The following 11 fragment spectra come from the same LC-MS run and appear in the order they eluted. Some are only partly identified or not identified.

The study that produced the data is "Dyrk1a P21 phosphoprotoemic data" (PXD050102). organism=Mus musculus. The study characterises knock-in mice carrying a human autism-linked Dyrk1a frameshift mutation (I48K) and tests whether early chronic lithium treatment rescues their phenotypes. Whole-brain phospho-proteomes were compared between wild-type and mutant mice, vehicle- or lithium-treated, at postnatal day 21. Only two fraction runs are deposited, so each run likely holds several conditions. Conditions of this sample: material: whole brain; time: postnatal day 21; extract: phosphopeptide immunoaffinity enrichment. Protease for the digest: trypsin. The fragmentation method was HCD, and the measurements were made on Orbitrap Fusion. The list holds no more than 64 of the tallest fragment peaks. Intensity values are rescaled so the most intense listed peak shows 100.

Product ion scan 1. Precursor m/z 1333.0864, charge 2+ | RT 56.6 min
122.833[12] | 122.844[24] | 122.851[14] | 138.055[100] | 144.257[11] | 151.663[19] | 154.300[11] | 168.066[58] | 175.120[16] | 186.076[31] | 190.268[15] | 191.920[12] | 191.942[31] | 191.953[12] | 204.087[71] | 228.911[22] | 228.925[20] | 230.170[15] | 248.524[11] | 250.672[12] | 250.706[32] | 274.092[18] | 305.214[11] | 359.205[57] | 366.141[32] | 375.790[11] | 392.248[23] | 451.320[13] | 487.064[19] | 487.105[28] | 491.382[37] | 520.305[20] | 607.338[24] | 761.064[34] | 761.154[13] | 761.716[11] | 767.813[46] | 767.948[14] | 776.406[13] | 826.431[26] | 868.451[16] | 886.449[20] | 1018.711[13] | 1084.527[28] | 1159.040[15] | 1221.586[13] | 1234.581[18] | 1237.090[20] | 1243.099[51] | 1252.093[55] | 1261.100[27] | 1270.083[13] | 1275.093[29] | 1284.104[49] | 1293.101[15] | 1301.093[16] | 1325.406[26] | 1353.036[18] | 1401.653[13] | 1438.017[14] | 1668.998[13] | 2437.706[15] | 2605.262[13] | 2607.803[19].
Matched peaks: 175.120 (y1) | 305.214 (tag ion) | 359.205 (y3) | 392.248 (b1) | 520.305 (b2) | 607.338 (b3) | 868.451 (b5) | 1084.527 (b7) | 1284.104 (parent-H3PO4^2) | 1301.093 (parent-CH4SO^2)
Best match: [TMTpro]-SQSFNTDTTTSGISSM[Oxidation]SSS[Phospho]PSR, 35%; alternatively [TMTpro]-SQSFNTDT[Phospho]TTSGISSM[Oxidation]SSSPSR, 15%; alternatively [TMTpro]-SQSFNTDTTTS[Phospho]GISSM[Oxidation]SSSPSR, 5%; alternatively [TMTpro]-SQSFNTDTT[Phospho]TSGISSM[Oxidation]SSSPSR, 5%; alternatively something unlisted, 40%
Same sequence; the site is what is uncertain.
Precursor neutral mass: 2664.158 Da

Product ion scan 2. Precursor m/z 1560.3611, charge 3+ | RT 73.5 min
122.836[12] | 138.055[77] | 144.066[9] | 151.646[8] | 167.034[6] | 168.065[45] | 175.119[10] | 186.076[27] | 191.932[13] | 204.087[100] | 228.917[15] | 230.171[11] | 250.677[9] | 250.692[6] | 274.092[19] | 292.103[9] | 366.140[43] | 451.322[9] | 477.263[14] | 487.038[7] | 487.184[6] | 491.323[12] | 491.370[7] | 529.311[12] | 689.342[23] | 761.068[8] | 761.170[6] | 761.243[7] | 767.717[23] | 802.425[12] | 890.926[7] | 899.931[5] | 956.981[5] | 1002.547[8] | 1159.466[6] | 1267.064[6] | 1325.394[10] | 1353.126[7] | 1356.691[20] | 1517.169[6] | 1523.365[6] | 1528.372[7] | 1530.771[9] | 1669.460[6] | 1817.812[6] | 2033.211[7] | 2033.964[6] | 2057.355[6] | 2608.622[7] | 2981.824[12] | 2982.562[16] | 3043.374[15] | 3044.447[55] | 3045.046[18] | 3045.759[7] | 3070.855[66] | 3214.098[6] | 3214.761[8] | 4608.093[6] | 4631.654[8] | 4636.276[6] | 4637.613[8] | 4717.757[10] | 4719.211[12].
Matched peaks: 175.119 (y1) | 477.263 (b2) | 529.311 (y5) | 689.342 (y6) | 802.425 (y7) | 899.931 (b12-H3PO4^2) | 1002.547 (y9) | 1356.691 (y12) | 1530.771 (y14)
Best match: [TMTpro]-GDK[TMTpro]GESGTS[Phospho]C[Carbamidomethyl]NDLSTSSC[Carbamidomethyl]DSQSEASSPQETVIC[Carbamidomethyl]GPVTR, 20%; alternatively [TMTpro]-GDK[TMTpro]GES[Phospho]GTSC[Carbamidomethyl]NDLSTSSC[Carbamidomethyl]DSQSEASSPQETVIC[Carbamidomethyl]GPVTR, 20%; alternatively [TMTpro]-GDK[TMTpro]GESGT[Phospho]SC[Carbamidomethyl]NDLSTSSC[Carbamidomethyl]DSQSEASSPQETVIC[Carbamidomethyl]GPVTR, 10%; alternatively something unlisted, 50%
Same sequence; the site is what is uncertain.
Precursor neutral mass: 4678.061 Da

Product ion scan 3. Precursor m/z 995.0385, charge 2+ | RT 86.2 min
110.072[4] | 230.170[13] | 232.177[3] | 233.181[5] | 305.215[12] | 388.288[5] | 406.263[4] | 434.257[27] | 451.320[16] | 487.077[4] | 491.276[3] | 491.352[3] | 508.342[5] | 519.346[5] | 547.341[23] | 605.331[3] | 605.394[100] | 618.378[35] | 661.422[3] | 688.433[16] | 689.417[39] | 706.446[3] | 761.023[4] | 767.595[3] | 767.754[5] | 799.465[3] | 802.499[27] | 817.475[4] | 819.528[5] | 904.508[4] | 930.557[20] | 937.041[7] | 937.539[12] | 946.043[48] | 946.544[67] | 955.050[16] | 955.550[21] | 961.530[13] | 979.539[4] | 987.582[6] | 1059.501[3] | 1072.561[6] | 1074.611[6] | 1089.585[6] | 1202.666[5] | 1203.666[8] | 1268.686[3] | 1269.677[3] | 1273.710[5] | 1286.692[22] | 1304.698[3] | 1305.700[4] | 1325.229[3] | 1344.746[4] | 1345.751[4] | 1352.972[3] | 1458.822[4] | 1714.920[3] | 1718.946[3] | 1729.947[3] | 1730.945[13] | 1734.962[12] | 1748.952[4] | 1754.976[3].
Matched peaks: 305.215 (tag ion) | 406.263 (a1) | 434.257 (b1) | 451.320 (y1) | 508.342 (y2) | 519.346 (a2) | 547.341 (b2) | 605.394 (y3) | 618.378 (b3) | 661.422 (a4) | 688.433 (y4-H3PO4) | 689.417 (b4) | 802.499 (b5) | 817.475 (y5-H3PO4) | 904.508 (y6-H3PO4) | 930.557 (b6) | 946.043 (parent-H3PO4^2) | 946.544 (parent-H3PO4^2 iso1) | 961.530 (y7-H3PO4) | 987.582 (b7) | 1059.501 (y7) | 1074.611 (b8) | 1089.585 (y8-H3PO4) | 1202.666 (y9-H3PO4) | 1203.666 (b9) | 1273.710 (y10-H3PO4) | 1286.692 (b10-H3PO4) | 1344.746 (y11-H3PO4) | 1345.751 (y11-H3PO4 iso1)
Best match: [TMTpro]-ELAALQGSET[Phospho]PGK[TMTpro], 99%
Modifications: a TMTpro tag on the N-terminus, phosphorylation on T10 and a TMTpro tag on K13 | Intensity explained: 73% | Precursor neutral mass: 1988.062 Da

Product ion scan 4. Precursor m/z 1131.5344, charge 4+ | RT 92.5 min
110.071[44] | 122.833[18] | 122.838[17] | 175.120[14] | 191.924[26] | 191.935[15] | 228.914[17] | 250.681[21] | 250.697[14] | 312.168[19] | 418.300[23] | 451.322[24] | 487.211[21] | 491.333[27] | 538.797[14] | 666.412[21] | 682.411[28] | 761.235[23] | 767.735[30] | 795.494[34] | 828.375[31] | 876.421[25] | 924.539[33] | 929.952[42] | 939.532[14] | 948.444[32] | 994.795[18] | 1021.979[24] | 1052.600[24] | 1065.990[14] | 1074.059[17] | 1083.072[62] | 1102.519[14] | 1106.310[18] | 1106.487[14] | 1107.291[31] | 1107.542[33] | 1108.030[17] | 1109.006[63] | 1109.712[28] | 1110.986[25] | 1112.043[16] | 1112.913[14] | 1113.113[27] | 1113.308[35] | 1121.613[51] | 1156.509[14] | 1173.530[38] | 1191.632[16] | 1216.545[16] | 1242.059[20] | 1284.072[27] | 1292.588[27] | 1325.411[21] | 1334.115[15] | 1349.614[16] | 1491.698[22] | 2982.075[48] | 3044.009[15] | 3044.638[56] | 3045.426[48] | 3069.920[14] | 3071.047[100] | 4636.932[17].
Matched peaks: 110.071 (immonium H) | 451.322 (y1) | 538.797 (y6^2) | 666.412 (y3) | 876.421 (b14-H3PO4^2) | 929.952 (y16^2) | 939.532 (y5) | 1191.632 (b9)
Best match: [TMTpro]-ELSSGQDVAHS[Phospho]PQESALC[Carbamidomethyl]GLDVPGGEAAADGGHC[Carbamidomethyl]LSQK[TMTpro], 25%; alternatively [TMTpro]-ELS[Phospho]SGQDVAHSPQESALC[Carbamidomethyl]GLDVPGGEAAADGGHC[Carbamidomethyl]LSQK[TMTpro], 20%; alternatively [TMTpro]-ELSS[Phospho]GQDVAHSPQESALC[Carbamidomethyl]GLDVPGGEAAADGGHC[Carbamidomethyl]LSQK[TMTpro], 10%; alternatively something unlisted, 45%
Same sequence; the site is what is uncertain.
Precursor neutral mass: 4522.108 Da

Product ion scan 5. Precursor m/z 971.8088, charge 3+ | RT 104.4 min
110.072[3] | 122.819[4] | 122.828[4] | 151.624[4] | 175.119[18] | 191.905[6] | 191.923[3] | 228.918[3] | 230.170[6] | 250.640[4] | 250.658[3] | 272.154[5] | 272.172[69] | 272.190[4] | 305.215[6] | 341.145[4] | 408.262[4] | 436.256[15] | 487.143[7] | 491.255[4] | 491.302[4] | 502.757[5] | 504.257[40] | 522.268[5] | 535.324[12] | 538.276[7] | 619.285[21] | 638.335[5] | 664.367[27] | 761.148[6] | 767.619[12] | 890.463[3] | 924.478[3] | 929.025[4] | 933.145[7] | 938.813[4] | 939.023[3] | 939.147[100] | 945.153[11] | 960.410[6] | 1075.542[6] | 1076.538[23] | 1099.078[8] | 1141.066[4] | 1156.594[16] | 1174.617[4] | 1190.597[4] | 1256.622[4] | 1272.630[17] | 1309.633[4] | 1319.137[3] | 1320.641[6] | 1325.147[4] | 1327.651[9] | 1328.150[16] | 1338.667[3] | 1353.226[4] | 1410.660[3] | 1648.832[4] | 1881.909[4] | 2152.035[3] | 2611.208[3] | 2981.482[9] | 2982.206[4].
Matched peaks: 175.119 (y1) | 272.172 (y2) | 305.215 (tag ion) | 341.145 (int. PEN) | 408.262 (a1) | 436.256 (b1) | 504.257 (y4-H3PO4) | 535.324 (b2) | 619.285 (y5-H3PO4) | 664.367 (b3) | 890.463 (b5) | 939.147 (parent-H3PO4^3) | 960.410 (y8-H3PO4) | 1075.542 (b7) | 1076.538 (y19-H3PO4^2) | 1099.078 (b17^2) | 1141.066 (y20-H3PO4^2) | 1156.594 (b18^2) | 1174.617 (b8) | 1190.597 (y21-H3PO4^2) | 1272.630 (b20-H3PO4^2)
Best match: [TMTpro]-MVEPENAVTITPLRPEDDYS[Phospho]PR, 99%
Modifications: a TMTpro tag on the N-terminus and phosphorylation on S20 | Intensity explained: 64% | Precursor neutral mass: 2912.405 Da

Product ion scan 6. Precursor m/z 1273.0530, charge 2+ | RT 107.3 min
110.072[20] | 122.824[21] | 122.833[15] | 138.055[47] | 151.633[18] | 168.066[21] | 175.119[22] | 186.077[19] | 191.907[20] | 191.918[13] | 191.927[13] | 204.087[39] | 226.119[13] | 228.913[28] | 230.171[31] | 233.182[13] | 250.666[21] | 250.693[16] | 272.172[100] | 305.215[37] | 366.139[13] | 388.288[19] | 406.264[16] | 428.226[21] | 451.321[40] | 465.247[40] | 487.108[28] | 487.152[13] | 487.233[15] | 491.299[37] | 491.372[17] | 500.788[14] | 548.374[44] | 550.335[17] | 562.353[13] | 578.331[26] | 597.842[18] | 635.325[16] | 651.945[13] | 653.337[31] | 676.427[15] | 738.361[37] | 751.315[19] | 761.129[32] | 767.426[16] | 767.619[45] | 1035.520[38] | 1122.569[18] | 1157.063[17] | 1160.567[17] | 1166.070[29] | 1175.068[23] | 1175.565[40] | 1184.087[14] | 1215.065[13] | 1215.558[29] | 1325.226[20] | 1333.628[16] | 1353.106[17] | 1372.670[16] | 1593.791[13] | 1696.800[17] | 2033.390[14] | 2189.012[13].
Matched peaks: 175.119 (y1) | 272.172 (y2) | 305.215 (tag ion) | 428.226 (y4-H3PO4) | 465.247 (b1) | 550.335 (a2) | 578.331 (b2) | 653.337 (y6-H3PO4) | 738.361 (b3) | 751.315 (y6) | 1122.569 (b7) | 1372.670 (b9) | 1696.800 (b13-H3PO4)
Best match: [TMTpro]-C[Carbamidomethyl]IC[Carbamidomethyl]PSLSYSPASS[Phospho]PQSS[Phospho]PR, 80%; alternatively [TMTpro]-C[Carbamidomethyl]IC[Carbamidomethyl]PSLSYSPAS[Phospho]SPQSS[Phospho]PR, 5%; alternatively [TMTpro]-C[Carbamidomethyl]IC[Carbamidomethyl]PSLSYSPASS[Phospho]PQS[Phospho]SPR, 5%
Same sequence; the site is what is uncertain.
Precursor neutral mass: 2544.091 Da

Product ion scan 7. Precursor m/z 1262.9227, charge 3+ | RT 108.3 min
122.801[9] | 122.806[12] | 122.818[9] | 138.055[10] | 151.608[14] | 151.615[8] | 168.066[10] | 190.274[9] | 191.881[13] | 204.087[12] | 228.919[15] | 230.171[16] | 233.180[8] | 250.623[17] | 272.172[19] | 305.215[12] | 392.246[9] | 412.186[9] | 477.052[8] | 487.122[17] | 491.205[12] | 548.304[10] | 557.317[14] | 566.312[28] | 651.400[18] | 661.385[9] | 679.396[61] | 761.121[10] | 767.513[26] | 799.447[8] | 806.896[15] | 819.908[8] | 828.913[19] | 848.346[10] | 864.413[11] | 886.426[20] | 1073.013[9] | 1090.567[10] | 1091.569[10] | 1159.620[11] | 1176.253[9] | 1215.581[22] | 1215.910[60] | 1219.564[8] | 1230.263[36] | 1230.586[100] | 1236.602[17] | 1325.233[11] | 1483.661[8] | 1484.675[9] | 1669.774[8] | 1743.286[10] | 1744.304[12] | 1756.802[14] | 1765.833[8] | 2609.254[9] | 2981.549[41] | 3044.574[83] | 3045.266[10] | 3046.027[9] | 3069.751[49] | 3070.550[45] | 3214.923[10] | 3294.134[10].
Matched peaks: 272.172 (y2) | 305.215 (tag ion) | 392.246 (b1) | 412.186 (int. PAQD) | 548.304 (b3-H2O) | 557.317 (y4) | 566.312 (b3) | 651.400 (a4) | 661.385 (b4-H2O) | 679.396 (b4) | 799.447 (y6) | 828.913 (y15-H3PO4^2) | 886.426 (y16-H3PO4^2) | 1090.567 (b8) | 1091.569 (b8 iso1) | 1230.263 (parent-H3PO4^3)
Best match: [TMTpro]-SSSIPAQDSSFDLYDDAQLC[Carbamidomethyl]GSATS[Phospho]LEERPR, 45%; alternatively [TMTpro]-SSSIPAQDSSFDLYDDAQLC[Carbamidomethyl]GS[Phospho]ATSLEERPR, 30%; alternatively [TMTpro]-SSSIPAQDSSFDLYDDAQLC[Carbamidomethyl]GSAT[Phospho]SLEERPR, 15%
Same sequence; the site is what is uncertain.
Precursor neutral mass: 3785.746 Da

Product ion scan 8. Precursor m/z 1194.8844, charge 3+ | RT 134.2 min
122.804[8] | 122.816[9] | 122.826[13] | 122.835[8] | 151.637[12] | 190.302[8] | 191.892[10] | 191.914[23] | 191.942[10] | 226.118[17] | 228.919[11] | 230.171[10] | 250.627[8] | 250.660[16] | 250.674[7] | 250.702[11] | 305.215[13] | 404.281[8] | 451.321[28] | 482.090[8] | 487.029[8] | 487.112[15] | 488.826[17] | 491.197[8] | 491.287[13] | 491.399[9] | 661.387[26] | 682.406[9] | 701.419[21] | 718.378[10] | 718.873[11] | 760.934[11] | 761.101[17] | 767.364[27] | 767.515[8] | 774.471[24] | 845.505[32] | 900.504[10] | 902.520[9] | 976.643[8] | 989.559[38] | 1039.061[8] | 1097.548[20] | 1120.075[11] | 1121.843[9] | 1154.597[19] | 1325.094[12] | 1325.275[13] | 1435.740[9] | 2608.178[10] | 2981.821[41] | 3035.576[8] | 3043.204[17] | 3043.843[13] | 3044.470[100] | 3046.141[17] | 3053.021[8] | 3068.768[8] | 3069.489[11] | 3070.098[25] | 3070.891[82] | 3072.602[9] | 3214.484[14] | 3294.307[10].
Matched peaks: 305.215 (tag ion) | 451.321 (y1) | 661.387 (b3) | 701.419 (y3) | 767.364 (y10-H3PO4^2) | 774.471 (b4) | 845.505 (b5) | 902.520 (b6) | 989.559 (b7)
Best match: [TMTpro]-QEVIAGSPC[Carbamidomethyl]SSLMEGTPQIS[Phospho]S[Phospho]EESYK[TMTpro], 55%; alternatively [TMTpro]-QEVIAGSPC[Carbamidomethyl]S[Phospho]SLMEGT[Phospho]PQISSEESYK[TMTpro], 5%; alternatively [TMTpro]-QEVIAGSPC[Carbamidomethyl]S[Phospho]S[Phospho]LMEGTPQISSEESYK[TMTpro], 5%; alternatively [TMTpro]-QEVIAGSPC[Carbamidomethyl]SS[Phospho]LMEGT[Phospho]PQISSEESYK[TMTpro], 5%; alternatively something unlisted, 30%
Same sequence; the site is what is uncertain.
Precursor neutral mass: 3581.631 Da

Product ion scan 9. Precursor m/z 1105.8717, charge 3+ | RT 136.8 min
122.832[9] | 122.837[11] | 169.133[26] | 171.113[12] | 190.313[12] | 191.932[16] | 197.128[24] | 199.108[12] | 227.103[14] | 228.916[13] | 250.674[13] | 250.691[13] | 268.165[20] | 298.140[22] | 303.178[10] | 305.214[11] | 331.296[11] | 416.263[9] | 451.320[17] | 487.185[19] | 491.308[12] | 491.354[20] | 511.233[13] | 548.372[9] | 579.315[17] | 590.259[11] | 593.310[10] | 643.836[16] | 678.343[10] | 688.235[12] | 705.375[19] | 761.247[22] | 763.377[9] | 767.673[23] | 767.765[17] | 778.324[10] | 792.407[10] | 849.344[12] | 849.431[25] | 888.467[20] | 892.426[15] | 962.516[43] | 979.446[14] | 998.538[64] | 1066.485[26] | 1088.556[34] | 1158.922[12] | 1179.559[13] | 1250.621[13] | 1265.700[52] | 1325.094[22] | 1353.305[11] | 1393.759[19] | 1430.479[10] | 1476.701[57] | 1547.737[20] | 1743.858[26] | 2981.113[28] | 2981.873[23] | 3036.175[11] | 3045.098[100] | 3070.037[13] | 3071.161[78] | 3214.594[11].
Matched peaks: 268.165 (int. PVA) | 298.140 (int. APE) | 303.178 (y3) | 305.214 (tag ion) | 416.263 (y4) | 705.375 (b4) | 763.377 (y7) | 792.407 (b5) | 849.431 (b6) | 892.426 (y8) | 962.516 (b7) | 979.446 (y9) | 1066.485 (y10) | 1088.556 (b9-H3PO4) | 1179.559 (y11) | 1476.701 (y14) | 1547.737 (y15) | 1743.858 (y17)
Best match: [TMTpro]-AEAESGLGS[Phospho]PTSTPVAPEALSSEMSELGAR, 90%
Modifications: a TMTpro tag on the N-terminus and phosphorylation on S9 | Intensity explained: 29% | Precursor neutral mass: 3314.593 Da

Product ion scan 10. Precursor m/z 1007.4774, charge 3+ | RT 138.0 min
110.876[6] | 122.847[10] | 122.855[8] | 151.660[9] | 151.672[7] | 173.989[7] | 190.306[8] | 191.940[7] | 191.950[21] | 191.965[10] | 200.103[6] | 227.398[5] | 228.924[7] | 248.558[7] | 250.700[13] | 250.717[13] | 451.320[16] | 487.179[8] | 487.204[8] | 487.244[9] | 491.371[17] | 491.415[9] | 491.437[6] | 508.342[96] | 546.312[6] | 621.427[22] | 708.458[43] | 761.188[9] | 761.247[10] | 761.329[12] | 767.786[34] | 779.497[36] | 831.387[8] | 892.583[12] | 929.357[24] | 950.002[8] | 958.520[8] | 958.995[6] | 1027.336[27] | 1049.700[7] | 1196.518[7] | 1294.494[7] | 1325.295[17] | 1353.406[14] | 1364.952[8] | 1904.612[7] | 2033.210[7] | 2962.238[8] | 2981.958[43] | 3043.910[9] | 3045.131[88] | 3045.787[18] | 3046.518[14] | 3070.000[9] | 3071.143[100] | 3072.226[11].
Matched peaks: 451.320 (y1) | 508.342 (y2) | 621.427 (y3) | 708.458 (y4) | 779.497 (y5) | 892.583 (y6) | 929.357 (b6-H3PO4) | 1027.336 (b6) | 1196.518 (b9-H3PO4) | 1294.494 (b9)
Best match: [TMTpro]-TS[Phospho]GS[Phospho]DDPGLSSSTDSAQALASLGK[TMTpro], 50%; alternatively [TMTpro]-T[Phospho]SGS[Phospho]DDPGLSSSTDSAQALASLGK[TMTpro], 20%; alternatively [TMTpro]-T[Phospho]S[Phospho]GSDDPGLSSSTDSAQALASLGK[TMTpro], 20%
Same sequence; the site is what is uncertain.
Precursor neutral mass: 3019.410 Da

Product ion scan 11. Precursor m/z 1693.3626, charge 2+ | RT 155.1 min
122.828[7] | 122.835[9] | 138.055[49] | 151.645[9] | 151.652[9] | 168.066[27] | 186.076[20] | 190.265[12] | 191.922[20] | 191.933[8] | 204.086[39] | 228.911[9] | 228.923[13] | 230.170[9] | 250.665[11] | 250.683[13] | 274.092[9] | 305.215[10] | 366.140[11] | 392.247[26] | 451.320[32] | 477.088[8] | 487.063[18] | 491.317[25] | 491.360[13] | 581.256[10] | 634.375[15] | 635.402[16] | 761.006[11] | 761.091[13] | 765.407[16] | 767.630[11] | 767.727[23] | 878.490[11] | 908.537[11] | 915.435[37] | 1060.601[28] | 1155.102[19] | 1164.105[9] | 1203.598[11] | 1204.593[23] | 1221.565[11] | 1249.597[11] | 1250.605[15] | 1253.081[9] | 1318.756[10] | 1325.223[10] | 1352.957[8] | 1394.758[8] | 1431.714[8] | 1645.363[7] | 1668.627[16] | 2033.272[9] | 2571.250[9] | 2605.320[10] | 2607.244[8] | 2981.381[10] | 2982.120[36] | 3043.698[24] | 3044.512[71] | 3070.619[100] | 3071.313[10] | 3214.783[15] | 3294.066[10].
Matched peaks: 305.215 (tag ion) | 392.247 (b1) | 451.320 (y1) | 634.375 (b3) | 908.537 (y6) | 1221.565 (b8) | 1318.756 (y10) | 1431.714 (b10)
Best match: [TMTpro]-SLEPC[Carbamidomethyl]DNTPIIDNIT[Phospho]PVVDGISAEK[TMTpro], 90%
Modifications: a TMTpro tag on the N-terminus, carbamidomethylation on C5, phosphorylation on T15 and a TMTpro tag on K25 | Intensity explained: 11% | Precursor neutral mass: 3384.711 Da